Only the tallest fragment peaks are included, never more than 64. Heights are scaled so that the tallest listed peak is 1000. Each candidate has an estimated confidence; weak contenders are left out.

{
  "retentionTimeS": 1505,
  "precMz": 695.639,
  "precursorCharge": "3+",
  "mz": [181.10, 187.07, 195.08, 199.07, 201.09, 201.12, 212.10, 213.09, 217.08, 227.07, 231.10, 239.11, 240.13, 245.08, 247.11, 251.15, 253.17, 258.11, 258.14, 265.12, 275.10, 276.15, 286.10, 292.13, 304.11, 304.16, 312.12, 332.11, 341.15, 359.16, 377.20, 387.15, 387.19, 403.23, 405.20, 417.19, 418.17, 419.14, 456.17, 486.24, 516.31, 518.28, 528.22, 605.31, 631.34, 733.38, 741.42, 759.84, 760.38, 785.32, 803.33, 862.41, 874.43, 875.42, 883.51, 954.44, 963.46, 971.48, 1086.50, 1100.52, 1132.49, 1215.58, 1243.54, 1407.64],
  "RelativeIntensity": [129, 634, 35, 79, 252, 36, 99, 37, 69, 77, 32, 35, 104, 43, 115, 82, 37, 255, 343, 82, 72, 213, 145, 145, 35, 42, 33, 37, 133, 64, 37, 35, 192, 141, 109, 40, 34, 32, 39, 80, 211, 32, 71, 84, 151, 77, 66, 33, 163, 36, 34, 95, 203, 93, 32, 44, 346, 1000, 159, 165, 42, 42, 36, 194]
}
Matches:
- GEAEYQGSYHTEQSLEEK [99%]
Modifications: none
Chemical formula: C88H129N23O36
Calculated mass: 2083.8971 Da
Share of listed intensity explained: 38%
Cleavages seen: 12 of 17
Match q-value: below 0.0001
Residues the ladder does not order: G1-E2, Y5-Q6, G7-Y9, E17-K18
Fragment assignments:
187.07 → b2
258.11 → b3
258.14 → y2-H2O
276.15 → y2
359.16 → a4
387.15 → b4
387.19 → y3-H2O
405.20 → y3
518.28 → y4
605.31 → y5
733.38 → y6
759.84 → y13-NH3(2+)
862.41 → y7
963.46 → y8
1100.52 → y9
1407.64 → y12

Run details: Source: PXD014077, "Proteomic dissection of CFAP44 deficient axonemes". Source species: Leishmania mexicana MHOM/GT/2001/U1103. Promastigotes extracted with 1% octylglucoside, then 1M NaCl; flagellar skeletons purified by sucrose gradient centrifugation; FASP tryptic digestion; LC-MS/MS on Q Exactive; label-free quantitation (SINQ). Experimental condition: strain: MHOM/GT/2001/U1103 Cas9 T7; material: flagellar skeletons (axonemes) of promastigotes; genotype: parental (Cas9 T7); extract: detergent- and salt-insoluble flagellar skeleton fraction. Proteins were digested with trypsin. Fragmentation was carried out by HCD, with Q Exactive as the instrument.